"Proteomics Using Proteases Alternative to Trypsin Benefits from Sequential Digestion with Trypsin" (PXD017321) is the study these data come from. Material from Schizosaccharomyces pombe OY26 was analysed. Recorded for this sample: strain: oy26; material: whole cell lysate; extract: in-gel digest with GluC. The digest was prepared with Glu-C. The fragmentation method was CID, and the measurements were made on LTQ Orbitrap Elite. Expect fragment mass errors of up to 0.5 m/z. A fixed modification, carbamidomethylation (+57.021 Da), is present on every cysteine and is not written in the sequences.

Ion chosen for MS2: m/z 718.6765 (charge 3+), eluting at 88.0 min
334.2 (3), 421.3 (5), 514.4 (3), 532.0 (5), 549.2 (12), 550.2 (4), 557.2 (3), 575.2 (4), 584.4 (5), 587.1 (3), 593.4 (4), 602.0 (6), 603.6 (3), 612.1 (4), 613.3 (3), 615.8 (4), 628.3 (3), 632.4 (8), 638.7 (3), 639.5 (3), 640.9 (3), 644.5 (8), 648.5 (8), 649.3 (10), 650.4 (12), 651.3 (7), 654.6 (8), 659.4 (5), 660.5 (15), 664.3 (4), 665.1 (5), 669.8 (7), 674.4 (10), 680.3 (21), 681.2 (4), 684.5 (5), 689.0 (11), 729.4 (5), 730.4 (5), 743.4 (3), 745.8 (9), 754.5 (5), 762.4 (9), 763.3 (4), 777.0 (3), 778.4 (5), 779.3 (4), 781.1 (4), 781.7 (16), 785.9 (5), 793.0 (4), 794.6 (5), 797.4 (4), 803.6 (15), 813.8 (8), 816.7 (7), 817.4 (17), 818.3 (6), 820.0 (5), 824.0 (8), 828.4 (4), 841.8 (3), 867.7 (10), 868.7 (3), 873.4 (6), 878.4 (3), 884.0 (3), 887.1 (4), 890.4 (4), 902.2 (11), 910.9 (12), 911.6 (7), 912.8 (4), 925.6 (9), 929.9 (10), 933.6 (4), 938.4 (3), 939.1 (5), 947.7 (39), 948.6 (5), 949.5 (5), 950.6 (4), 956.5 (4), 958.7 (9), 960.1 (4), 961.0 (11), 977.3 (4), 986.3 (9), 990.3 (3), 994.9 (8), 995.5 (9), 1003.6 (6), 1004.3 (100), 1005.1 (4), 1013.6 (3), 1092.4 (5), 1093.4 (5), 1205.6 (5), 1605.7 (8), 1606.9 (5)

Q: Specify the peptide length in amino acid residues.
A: Residue count: 20.

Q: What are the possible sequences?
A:
#1 AYVSTAANPITDACAVKCIE (0.99)

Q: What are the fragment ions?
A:
1004.3 b19 2+
947.7 b18 2+
680.3 y12-NH3 2+ or y12-H2O 2+
781.7 y14 2+
803.6 b16 2+
910.9 y17 2+
549.2 y4
902.2 y17-H2O 2+ or y17-NH3 2+
689.0 y12 2+
867.7 b17 2+ or y16 2+
745.8 y13 2+
994.9 b19-H2O 2+
648.5 y5
1605.7 b16
1606.9 b16 M+1
778.4 b8
593.4 b6
664.3 b7
550.2 y4 M+1
334.2 b3

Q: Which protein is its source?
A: Alcohol dehydrogenase 4 (adh4, Q09669), residues 245 to 264.